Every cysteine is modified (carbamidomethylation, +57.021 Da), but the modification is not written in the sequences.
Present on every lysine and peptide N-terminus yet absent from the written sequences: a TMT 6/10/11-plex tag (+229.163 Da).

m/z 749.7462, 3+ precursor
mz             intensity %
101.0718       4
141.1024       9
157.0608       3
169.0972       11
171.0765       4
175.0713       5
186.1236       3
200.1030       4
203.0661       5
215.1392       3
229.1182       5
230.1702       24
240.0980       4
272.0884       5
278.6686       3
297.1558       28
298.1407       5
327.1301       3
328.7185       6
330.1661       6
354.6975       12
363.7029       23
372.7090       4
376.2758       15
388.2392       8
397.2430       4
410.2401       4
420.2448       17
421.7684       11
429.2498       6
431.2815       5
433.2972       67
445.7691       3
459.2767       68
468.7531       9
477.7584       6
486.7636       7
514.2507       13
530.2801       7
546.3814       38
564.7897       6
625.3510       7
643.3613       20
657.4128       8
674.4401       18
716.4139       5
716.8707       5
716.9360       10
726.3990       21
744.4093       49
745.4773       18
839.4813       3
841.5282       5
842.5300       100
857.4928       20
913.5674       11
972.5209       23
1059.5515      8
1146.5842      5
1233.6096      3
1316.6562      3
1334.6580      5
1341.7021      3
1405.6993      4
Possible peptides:
* SAAPSTLDSSSTAPAQLGK, probability 99%
Mods: only the fixed ones
Chemical formula: C90[13C]8H165N23[15N]2O34
Calculated mass: 2246.2160 Da
Intensity explained: 81%
Backbone bonds with an ion: 16 of 18
Stretches of unproven order: S1-A2, P4-S5
Assignments: immonium Q at 101.07; internal-AP-CO at 141.10; internal-SS-H2O at 157.06; internal-AP at 169.10; internal-SS at 175.07; internal-AQ at 200.10; internal-DS at 203.07; internal-TL at 215.14; internal-LD at 229.12; intact tag at 230.17; internal-PAQ at 297.16; internal-TLD at 330.17; y1+ at 376.28; b2+ at 388.24; internal-PAQL at 410.24; y6++ at 421.77; a3+ at 431.28; y2+ at 433.30; b3+ at 459.28; internal-PSTLD at 514.25; y3+ at 546.38; b5-H2O+ at 625.35; b5+ at 643.36; y4-NH3+ at 657.41; y4+ at 674.44; a6+ at 716.41; b6-H2O+ at 726.40; b6+ at 744.41; y5+ at 745.48; b7-H2O+ at 839.48; y6+ at 842.53; b7+ at 857.49; y7+ at 913.57; b8+ at 972.52; b9+ at 1059.55; b10+ at 1146.58; b11+ at 1233.61; b12-H2O+ at 1316.66; b12+ at 1334.66; b13+ at 1405.70

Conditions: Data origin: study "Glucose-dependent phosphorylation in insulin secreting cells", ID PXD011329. The analysed material came from Rattus norvegicus. Recorded for this sample: strain: INS-1E; material: cell lysate; medium: Krebs-Ringer bicarbonate HEPES buffer; multiplexed conditions: high glucose 16.7 mM and low glucose 2.5 mM at 5, 30 and 60 min. The peptides come from proteins digested with trypsin. Instrument of acquisition: LTQ Orbitrap Elite.